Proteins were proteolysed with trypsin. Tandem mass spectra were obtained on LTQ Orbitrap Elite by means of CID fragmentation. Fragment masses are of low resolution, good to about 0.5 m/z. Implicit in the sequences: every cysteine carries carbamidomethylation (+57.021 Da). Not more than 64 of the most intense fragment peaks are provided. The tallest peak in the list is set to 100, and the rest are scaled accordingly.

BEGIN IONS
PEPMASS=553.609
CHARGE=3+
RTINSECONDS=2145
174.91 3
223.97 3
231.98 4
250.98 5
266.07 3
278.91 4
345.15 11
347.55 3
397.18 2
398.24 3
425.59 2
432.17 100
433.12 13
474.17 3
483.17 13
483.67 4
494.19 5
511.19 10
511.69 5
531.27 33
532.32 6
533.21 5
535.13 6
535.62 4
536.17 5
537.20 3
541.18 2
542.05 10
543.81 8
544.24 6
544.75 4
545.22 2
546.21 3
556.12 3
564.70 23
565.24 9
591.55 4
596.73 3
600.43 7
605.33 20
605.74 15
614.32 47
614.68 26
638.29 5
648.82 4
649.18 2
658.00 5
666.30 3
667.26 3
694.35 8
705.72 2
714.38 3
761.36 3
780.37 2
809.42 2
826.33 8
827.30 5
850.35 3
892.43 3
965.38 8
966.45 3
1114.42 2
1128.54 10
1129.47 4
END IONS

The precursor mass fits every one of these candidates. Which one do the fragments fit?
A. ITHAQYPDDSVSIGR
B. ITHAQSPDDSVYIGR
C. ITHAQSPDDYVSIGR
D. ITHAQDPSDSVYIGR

(C)
Per candidate, the matched b and y ions number 11 for A, 14 for B, 20 for C and 13 for D.

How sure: 99%
Fragment annotation: 345.15 (y3 +IGR), 432.17 (y4 +S), 531.27 (y5 +V), 694.35 (y6 +Y), 809.42 (y7 +D), 511.19 (y9^2+ +PD), 638.29 (b6), 850.35 (b8 +PD), 965.38 (b9 +D), 483.17 (b9^2+), 1128.54 (b10 +Y), 564.70 (b10^2+), 614.32 (b11^2+ +V), 605.33 (b11-H2O^2+), 433.12 (y4 13C), 532.32 (y5 13C), 966.45 (b9 13C), 1129.47 (b10 13C)